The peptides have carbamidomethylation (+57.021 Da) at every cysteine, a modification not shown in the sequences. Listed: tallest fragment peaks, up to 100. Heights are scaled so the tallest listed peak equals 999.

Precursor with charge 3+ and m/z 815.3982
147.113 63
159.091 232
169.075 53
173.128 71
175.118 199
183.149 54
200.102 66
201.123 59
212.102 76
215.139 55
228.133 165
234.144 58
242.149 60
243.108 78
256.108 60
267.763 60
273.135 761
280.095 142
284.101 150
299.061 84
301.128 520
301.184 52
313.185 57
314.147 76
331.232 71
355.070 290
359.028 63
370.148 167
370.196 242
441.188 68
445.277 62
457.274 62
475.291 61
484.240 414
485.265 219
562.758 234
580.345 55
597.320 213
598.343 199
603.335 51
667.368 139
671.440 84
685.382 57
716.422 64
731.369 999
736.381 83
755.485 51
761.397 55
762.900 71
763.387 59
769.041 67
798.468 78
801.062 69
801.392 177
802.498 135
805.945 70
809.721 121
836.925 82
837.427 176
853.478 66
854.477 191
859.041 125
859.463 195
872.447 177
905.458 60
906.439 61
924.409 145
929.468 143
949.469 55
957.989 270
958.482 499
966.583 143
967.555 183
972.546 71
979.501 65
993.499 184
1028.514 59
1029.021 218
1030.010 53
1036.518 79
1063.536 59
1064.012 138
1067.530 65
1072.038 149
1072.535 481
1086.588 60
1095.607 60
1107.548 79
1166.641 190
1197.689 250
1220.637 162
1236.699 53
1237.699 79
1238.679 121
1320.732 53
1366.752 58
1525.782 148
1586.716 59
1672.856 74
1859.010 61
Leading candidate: NWSAAGNAFCQAAQ[Deamidated]LHLQLQSK
Confidence: more likely than not, 70%
Next best: NWSAAGNAFCQAAQLHLQ[Deamidated]LQSK, less likely, 25%
These differ only in where the modification sits.
From protein: Alpha-soluble NSF attachment protein (NAPA, P54920); Residues: 57-78; Species: Homo sapiens
What each peak is for the leading candidate: 147.113 y(1), 234.144 y(2), 475.291 y(4), 603.335 y(5), 716.422 y(6), 853.478 y(7), 966.583 y(8), 1095.607 y(9), 1166.641 y(10), 1237.699 y(11), 1525.782 y(13), 763.387 y(13)++, 1672.856 y(14), 836.925 y(14)++, 872.447 y(15)++, 929.468 y(16)++, 957.989 y(17)++, 993.499 y(18)++, 1029.021 y(19)++, 1072.535 y(20)++, 301.128 b(2), 457.274 y(4)-H2O, 949.469 y(17)-NH3++, 1063.536 y(20)-H2O++, 1064.012 y(20)-NH3++, 284.101 b(2)-NH3, 370.148 b(3)-H2O, 441.188 b(4)-H2O, 273.135 a(2), 809.721 precursor-NH3+++, 200.102 int AAG, 243.108 int AGN, 314.147 int AAGN, 159.091 imm(W), 958.482 y(17)++ iso1

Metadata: Material from Homo sapiens was analysed. The sample: strain: NB4; material: cells; medium: RPMI-1640; method: label-free nanoLC-MS/MS, Q Exactive, Top10 HCD. Proteolysis: trypsin. Fragmentation mode: HCD.